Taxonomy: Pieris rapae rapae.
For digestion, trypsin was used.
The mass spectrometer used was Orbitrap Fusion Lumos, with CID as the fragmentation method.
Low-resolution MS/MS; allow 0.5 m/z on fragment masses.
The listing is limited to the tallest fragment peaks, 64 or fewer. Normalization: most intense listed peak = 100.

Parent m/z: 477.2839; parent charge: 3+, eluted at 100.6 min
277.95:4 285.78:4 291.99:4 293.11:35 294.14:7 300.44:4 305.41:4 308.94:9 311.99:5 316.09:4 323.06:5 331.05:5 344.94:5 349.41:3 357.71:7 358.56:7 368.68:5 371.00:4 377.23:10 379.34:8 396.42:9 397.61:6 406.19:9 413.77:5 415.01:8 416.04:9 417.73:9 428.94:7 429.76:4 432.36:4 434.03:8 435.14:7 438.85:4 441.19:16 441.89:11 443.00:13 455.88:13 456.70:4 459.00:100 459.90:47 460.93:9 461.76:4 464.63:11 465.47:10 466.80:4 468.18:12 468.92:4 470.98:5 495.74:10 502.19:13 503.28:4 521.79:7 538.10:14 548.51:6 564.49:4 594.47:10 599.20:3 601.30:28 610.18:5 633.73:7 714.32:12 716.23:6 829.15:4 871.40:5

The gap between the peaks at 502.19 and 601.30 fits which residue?
Spacing 99.11 -> valine (V), residue mass 99.07.

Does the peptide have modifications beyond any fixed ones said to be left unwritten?
The answer is no.

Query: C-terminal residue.
The residue is lysine (K).

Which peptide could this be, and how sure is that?
ELLFNVLVNQLK (prob. 0.98)

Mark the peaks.
m/z 357.71: y6++
m/z 406.19: b7-H2O++
m/z 415.01: b7++
m/z 455.88: b8-H2O++ or y8-NH3++
m/z 464.63: b8++ or y8++
m/z 502.19: y4+
m/z 538.10: y9++
m/z 594.47: y10++
m/z 599.20: b5-H2O+
m/z 601.30: y5+
m/z 714.32: y6+
m/z 716.23: b6+

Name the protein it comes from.
Uncharacterized protein (A0A220K8I3), residues 211 to 222; number of other genes with the same peptide: 1.

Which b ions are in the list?
b6 and b7.